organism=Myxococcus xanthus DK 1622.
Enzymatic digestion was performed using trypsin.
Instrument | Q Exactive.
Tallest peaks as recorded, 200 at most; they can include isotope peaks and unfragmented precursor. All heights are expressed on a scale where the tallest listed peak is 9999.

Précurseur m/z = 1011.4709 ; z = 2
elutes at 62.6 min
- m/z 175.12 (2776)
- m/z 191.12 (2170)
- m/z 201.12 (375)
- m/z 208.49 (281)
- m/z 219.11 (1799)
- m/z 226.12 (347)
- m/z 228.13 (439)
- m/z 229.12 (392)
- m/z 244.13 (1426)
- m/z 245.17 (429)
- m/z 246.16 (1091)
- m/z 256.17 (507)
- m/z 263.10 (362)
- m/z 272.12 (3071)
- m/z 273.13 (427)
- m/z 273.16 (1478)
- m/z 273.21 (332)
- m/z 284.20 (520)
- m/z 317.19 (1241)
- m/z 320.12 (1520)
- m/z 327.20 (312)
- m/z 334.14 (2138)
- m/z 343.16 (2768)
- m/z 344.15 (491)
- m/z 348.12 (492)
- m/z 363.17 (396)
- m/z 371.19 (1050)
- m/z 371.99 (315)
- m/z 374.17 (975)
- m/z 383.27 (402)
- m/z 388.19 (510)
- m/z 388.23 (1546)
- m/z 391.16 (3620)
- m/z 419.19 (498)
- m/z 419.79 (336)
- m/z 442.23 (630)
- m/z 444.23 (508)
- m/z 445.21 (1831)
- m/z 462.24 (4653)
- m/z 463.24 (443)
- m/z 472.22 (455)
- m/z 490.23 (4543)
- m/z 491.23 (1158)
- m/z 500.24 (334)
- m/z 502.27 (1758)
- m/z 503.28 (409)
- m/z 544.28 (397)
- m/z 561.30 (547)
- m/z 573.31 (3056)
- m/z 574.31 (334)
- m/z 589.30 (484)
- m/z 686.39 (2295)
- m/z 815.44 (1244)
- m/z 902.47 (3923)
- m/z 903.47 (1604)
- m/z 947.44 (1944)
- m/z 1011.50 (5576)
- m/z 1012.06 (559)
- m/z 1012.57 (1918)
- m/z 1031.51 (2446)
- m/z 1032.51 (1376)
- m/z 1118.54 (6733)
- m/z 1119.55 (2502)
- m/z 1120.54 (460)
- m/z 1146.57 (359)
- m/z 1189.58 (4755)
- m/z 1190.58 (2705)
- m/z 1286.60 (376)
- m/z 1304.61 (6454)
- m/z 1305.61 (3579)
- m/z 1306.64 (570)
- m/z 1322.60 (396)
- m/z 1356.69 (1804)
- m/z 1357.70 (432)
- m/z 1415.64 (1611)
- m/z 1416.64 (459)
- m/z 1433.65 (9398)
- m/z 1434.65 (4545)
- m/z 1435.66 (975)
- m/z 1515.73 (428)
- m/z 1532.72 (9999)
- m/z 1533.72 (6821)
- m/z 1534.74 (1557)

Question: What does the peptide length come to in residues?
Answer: Its length is 20 residues.

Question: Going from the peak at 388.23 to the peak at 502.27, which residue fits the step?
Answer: The residue mass of asparagine (N) is 114.04, which matches the gap of 114.04.

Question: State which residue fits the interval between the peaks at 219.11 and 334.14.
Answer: For a gap of 115.03, the match is aspartate (D), with residue mass 115.03.

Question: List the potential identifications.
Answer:
* AFDGVVEDASESELANAAAR 99%

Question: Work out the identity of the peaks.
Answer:
1532.72 y15
1433.65 y14
1533.72 y15 isotope
1118.54 y11
1304.61 y13
1189.58 y12
462.24 a5
1434.65 y14 isotope
490.23 b5
902.47 y9
391.16 b4
1305.61 y13 isotope
272.12 internal DGV
573.31 y6
175.12 y1
1190.58 y12 isotope
1119.55 y11 isotope
1031.51 y10
686.39 y7
191.12 a2
334.14 b3
219.11 b2
502.27 y5
1415.64 y14-H2O
903.47 y9 isotope
1534.74 y15 2nd isotope
388.23 y4
320.12 internal FDG
1032.51 y10 isotope
815.44 y8
317.19 y3
491.23 b5 isotope
246.16 y2
371.19 internal DGVV
1435.66 y14 2nd isotope
561.30 a6
256.17 internal GVV
419.19 internal FDGV
344.15 internal VED
589.30 b6
1120.54 y11 2nd isotope
1416.64 y14-H2O isotope
472.22 b5-H2O
463.24 a5 isotope
273.13 internal DGV isotope
503.28 y5 isotope
363.17 a4
229.12 internal VE
1286.60 y13-H2O
201.12 internal VE-CO
263.10 internal FD
574.31 y6 isotope